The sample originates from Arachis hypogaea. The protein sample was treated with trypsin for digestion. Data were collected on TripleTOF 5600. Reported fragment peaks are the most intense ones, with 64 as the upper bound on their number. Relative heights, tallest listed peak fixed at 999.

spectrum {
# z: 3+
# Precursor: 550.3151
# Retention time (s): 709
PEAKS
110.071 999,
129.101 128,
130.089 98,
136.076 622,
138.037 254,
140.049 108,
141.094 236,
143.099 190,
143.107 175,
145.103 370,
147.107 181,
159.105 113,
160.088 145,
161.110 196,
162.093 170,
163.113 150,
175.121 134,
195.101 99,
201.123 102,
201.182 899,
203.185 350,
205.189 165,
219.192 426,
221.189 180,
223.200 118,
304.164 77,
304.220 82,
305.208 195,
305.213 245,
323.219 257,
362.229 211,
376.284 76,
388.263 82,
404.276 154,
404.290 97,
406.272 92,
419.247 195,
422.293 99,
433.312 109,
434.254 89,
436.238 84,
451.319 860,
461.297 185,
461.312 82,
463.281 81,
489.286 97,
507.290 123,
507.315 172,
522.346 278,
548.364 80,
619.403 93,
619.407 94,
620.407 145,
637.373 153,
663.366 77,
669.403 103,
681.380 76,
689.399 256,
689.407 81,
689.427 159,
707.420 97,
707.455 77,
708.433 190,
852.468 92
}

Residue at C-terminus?
Lysine, i.e. K.

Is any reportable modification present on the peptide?
Yes, it has an iTRAQ 8-plex tag on the N-terminus and an iTRAQ 8-plex tag on K10.

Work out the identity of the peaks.
451.319 -> y1 | 522.346 -> y2 | 637.373 -> y3 | 708.433 -> y4 | 507.315 -> b2 | 707.420 -> b4 | 689.407 -> b4-H2O | 852.468 -> b5-H2O | 136.076 -> imm(Y) | 305.213 -> tag ion

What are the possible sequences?
(+304.21)-TTLSYAADAK(+304.21), probability 99%

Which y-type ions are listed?
y1, y2, y3 and y4.

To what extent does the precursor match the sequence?
Computed m/z 550.3170, giving -3.5 ppm error.

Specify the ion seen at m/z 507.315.
The ion b2 gives the peak at m/z 507.315; it corresponds to the first 2 residues (TT), charge 1+.

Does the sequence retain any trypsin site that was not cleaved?
Missed cleavages: none.